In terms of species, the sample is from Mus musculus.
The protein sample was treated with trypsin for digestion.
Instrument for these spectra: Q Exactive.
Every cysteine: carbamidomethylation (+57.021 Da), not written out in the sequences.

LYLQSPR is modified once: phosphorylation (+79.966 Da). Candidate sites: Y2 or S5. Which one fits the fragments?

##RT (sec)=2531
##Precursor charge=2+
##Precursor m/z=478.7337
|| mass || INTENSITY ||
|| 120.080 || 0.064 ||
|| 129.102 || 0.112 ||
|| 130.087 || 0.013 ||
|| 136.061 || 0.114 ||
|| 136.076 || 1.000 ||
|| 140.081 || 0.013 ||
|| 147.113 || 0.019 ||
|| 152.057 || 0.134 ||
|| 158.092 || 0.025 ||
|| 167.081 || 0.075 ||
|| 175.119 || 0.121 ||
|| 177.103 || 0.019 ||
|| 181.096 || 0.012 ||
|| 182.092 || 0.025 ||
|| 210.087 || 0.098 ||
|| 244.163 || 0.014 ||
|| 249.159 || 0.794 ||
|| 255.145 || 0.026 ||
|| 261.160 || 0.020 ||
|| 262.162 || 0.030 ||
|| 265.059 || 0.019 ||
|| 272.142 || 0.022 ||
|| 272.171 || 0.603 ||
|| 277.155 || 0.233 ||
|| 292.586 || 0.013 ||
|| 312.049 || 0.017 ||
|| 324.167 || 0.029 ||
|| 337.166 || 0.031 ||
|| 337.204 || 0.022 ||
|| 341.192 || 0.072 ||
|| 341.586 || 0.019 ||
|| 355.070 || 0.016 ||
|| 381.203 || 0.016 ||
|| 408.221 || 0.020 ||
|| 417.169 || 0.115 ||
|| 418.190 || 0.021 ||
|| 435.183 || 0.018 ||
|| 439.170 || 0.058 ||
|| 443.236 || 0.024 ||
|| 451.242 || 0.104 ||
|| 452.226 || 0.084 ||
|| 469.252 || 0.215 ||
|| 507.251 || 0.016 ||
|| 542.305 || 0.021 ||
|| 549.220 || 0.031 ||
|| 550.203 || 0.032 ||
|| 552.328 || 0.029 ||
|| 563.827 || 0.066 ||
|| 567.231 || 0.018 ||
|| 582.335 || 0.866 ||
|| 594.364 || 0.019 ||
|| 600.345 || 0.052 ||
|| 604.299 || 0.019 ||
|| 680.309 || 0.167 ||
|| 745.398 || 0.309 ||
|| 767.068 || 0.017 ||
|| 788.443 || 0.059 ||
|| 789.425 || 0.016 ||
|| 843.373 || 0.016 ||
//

Position of the modification: S5. Written out: LYLQS[Phospho]PR. Checked against b2 at 277.155, y3 at 439.170 and y5 at 680.309: S5 fits, no fit for Y2.

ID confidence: 99%
Assigned peaks:
mz,ion
136.076,Imm-Y
158.092,y1-NH3
175.119,y1
249.159,a2
255.145,y2-NH3
265.059,int. S[Phospho]P
272.171,y2
277.155,b2
341.192,y3-H3PO4
439.170,y3
469.252,y4-H3PO4
549.220,y4-H2O
550.203,y4-NH3
567.231,y4
582.335,y5-H3PO4
680.309,y5
745.398,y6-H3PO4
843.373,y6